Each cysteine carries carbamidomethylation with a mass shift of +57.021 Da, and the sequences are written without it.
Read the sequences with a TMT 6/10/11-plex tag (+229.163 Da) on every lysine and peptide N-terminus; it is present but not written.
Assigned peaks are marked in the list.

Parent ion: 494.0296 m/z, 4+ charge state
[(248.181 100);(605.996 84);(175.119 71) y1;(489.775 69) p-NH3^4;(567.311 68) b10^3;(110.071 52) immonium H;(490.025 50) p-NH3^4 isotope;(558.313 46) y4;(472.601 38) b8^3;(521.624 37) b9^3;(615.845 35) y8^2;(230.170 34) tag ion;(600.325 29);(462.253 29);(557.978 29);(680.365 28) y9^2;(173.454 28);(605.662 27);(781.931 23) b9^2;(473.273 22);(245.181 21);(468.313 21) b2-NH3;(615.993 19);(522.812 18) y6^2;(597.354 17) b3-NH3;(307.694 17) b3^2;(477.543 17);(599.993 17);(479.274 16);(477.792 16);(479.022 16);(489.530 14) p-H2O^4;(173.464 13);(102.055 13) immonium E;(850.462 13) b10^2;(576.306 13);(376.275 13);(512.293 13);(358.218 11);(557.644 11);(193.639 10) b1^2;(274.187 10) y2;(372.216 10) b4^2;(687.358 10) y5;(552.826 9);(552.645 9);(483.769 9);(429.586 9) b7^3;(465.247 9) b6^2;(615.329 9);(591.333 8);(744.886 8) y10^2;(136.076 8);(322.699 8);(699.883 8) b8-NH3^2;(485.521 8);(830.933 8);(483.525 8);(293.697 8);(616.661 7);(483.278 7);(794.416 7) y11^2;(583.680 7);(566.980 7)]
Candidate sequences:
  RVEEGEKEFHVR - confident, 99%
Monoisotopic mass: 1972.0896 Da
Error: -0.2 ppm
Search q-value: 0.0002
Protein: Platelet-activating factor acetylhydrolase 2, cytoplasmic (PAFAH2, Q99487)
Position in protein: 170-181
Species: Homo sapiens
Order taken from the database: G5-E6

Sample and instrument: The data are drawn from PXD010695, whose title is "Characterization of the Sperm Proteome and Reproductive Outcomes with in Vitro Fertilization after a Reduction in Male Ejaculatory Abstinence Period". Material from Homo sapiens was analysed. Protein cleavage by trypsin. Setup: Orbitrap Fusion, HCD.